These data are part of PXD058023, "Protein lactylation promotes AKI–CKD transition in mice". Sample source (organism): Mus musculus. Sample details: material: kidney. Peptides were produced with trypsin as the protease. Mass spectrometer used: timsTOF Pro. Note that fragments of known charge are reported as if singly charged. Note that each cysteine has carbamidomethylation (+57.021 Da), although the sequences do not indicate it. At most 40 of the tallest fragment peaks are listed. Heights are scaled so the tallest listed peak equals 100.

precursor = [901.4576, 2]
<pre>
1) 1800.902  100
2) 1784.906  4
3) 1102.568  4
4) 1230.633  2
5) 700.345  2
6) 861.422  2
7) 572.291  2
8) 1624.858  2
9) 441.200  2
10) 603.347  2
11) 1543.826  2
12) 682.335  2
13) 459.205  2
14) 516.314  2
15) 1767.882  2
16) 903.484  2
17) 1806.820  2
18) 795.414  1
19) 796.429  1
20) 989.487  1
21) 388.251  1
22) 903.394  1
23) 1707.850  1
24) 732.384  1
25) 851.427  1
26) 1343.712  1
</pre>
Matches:
1. EEK[Lactyl]LQLQEESQLQK - 90%
Elemental formula: C76H128N20O30 | Monoisotopic mass: 1800.9105 Da | Intensity explained: 21% | From protein: Hydroxysteroid dehydrogenase-like protein 2 (Hsdl2, Q2TPA8) | Protein's organism: Mus musculus | Measured neutral mass: 1800.901 Da | Order taken from the database: L12-K14
Assigned peaks:
1102.568  y(9)
1230.633  y(10)
700.345  b(5)
861.422  y(7)
572.291  b(4)
441.200  b(3)-H2O
603.347  y(5)
1543.826  y(12)
682.335  b(5)-H2O
459.205  b(3)
516.314  y(4)
795.414  b(6)-H2O
989.487  y(8)
388.251  y(3)
732.384  y(6)
1343.712  y(11)